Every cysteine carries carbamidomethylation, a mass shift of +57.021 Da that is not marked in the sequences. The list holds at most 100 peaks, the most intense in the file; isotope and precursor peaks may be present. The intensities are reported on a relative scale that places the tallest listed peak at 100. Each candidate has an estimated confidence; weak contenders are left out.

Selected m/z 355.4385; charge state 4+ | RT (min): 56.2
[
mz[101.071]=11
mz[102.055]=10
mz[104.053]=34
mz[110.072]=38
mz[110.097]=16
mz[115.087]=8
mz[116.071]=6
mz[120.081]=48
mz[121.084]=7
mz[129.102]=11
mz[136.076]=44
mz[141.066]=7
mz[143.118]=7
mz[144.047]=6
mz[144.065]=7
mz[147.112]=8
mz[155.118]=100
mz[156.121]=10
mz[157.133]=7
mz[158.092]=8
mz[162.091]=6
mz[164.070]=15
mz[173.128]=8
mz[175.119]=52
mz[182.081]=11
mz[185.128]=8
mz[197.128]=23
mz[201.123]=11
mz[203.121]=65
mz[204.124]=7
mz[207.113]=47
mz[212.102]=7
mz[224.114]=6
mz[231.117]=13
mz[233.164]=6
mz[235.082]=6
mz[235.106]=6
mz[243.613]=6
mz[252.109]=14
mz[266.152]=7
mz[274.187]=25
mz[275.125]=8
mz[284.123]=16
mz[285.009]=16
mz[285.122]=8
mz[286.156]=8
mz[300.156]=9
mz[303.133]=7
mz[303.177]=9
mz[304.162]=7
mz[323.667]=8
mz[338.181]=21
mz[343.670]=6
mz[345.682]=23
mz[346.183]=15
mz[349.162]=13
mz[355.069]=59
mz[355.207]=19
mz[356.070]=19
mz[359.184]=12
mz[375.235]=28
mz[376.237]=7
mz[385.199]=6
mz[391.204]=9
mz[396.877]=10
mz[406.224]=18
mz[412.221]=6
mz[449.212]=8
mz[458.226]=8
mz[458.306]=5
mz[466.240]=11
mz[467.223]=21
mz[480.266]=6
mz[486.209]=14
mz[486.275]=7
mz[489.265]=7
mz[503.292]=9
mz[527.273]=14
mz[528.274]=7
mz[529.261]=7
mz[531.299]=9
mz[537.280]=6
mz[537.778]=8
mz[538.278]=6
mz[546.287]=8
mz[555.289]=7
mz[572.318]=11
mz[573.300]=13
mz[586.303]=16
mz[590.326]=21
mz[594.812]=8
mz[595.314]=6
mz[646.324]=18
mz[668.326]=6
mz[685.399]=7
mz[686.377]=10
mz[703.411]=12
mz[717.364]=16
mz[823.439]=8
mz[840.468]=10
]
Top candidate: VMPNHHLSQTVR - 99%
Mods: none; Precursor mass error: +0.0 ppm; Matched intensity: 36%; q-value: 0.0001; Residues whose order the peaks leave open: V1-M2
Marked peaks: 203.121 (a2), 175.119 (y1), 110.072 (imm. H), 104.053 (imm. M), 375.235 (y3), 274.187 (y2), 338.181 (internal-HLS), 590.326 (y5), 586.303 (y10-17^2+), 573.300 (y5-17), 349.162 (internal-PNH), 231.117 (b2), 703.411 (y6), 466.240 (internal-HLSQ), 572.318 (y5-18), 101.071 (imm. Q), 840.468 (y7), 396.877 (y10^3+), 686.377 (y6-17), 503.292 (y4), 537.778 (y9-17^2+), 546.287 (y9^2+), 823.439 (y7-17), 158.092 (y1-17), 594.812 (y10^2+), 204.124 (a2 M+1), 376.237 (y3 M+1), 685.399 (y6-18), 489.265 (y8^2+), 412.221 (y7-17^2+), 595.314 (y10^2+ M+1), 538.278 (y9-17^2+ M+1), 480.266 (y8-18^2+), 537.280 (y9-18^2+)

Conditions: Experimental condition: organism: Synechococcus; treatment: cyanophage infection. The proteins were cleaved with trypsin. The peptide ions were fragmented by HCD; the mass spectrometer was Q Exactive.